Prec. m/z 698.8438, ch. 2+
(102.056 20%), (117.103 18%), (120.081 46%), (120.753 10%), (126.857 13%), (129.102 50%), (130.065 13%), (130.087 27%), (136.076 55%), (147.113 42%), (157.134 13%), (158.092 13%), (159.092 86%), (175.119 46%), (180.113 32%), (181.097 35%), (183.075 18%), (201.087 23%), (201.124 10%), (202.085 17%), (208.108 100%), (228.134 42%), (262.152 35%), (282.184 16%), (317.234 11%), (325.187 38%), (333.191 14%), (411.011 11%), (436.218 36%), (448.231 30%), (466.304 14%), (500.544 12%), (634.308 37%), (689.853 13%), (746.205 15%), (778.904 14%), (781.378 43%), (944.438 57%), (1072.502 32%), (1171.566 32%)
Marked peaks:
m/z 175.119: y1 +R
m/z 262.152: y2 +S
m/z 448.231: y3 +W
m/z 634.308: y4 +W
m/z 781.378: y5 +F
m/z 944.438: y6 +Y
m/z 1072.502: y7 +Q
m/z 1171.566: y8 +V
m/z 325.187: b3 +QPV
m/z 158.092: y1-NH3
m/z 208.108: b2-H2O
m/z 436.218: b4-NH3
m/z 228.134: VQ internal
m/z 120.081: imm F
m/z 136.076: imm Y
m/z 159.092: imm W
Leading candidate: QPVQYFWWSR - 99%
Elemental formula: C69H89N17O15
Theoretical neutral mass: 1395.6724 Da
Mass error: +0.5 ppm
Intensity explained: 61%
Measured neutral mass: 1395.673 Da

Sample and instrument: Sample from Bacillus subtilis subsp. subtilis str. 168. Sample details: strain: 168. Protein digestion was performed with trypsin. The peptides were measured on Q Exactive.